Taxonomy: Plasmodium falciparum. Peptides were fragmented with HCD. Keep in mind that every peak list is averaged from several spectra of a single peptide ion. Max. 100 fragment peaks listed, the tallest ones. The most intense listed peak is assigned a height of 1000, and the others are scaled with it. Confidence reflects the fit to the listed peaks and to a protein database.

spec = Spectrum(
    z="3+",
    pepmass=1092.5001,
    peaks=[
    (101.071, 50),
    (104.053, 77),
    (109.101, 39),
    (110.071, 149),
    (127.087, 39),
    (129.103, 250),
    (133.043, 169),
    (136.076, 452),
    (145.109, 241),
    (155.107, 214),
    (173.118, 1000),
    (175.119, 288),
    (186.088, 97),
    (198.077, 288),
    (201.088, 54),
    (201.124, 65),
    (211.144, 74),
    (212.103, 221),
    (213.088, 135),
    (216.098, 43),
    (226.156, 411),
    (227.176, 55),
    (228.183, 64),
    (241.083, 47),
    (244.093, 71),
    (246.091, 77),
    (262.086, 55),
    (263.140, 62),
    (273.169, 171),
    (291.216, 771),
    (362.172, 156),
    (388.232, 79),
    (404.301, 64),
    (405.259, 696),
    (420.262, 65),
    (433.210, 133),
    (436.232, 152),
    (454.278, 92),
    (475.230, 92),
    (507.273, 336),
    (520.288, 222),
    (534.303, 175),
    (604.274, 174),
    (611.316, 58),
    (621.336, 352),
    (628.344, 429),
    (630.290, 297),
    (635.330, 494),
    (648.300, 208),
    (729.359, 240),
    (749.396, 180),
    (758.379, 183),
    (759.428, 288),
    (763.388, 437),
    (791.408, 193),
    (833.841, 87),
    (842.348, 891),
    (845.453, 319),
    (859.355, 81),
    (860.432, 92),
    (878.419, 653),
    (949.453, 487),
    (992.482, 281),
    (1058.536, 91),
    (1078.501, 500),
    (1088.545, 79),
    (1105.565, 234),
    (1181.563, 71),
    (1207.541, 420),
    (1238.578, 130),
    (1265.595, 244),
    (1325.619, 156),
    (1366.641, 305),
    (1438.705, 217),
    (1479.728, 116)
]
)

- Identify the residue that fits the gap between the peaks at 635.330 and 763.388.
  Difference 128.058, in line with glutamine (Q) (residue mass 128.059).

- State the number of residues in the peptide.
  Residue count: 25.

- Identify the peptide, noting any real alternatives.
    (+144.10)-QYAQQDAEEC(+57.02)MNAILTC(+57.02)LNEQTDNK(+144.10), 0.99

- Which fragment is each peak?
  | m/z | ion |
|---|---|
| 291.22 | y1 |
| 405.26 | y2 |
| 878.42 | b6 |
| 1078.50 | b8 |
| 635.33 | b4 |
| 949.45 | b7 |
| 136.08 | immonium Y |
| 763.39 | b5 |
| 1207.54 | b9 |
| 621.34 | y4 |
| 507.27 | b3 |
| 1366.64 | y10 |
| 992.48 | y7 |
| 1265.60 | y9 |
| 145.11 | tag ion |
| 1105.57 | y8 |
| 520.29 | y3 |
| 749.40 | y5 |
| 273.17 | b1 |
| 133.04 | immonium C(cam) |
| 436.23 | b2 |
| 1479.73 | y11 |
| 186.09 | NA internal |
| 1088.55 | y8-17 |
| 388.23 | y2-17 |
| 104.05 | immonium M |
| 246.09 | MN internal |
| 244.09 | QD internal |
| 262.09 | TC(+57.02) internal |
| 227.18 | IL internal |
| 201.09 | AE internal |
| 101.07 | immonium Q |
| 216.10 | QD-28 internal |

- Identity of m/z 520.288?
  The signal at m/z 520.288 corresponds to y3, namely the last 3 residues (DNK), charge 1+.

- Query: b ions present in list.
  b1, b2, b3, b4, b5, b6, b7, b8 and b9.

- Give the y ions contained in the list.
  y1, y2, y3, y4, y5, y7, y8, y9, y10 and y11.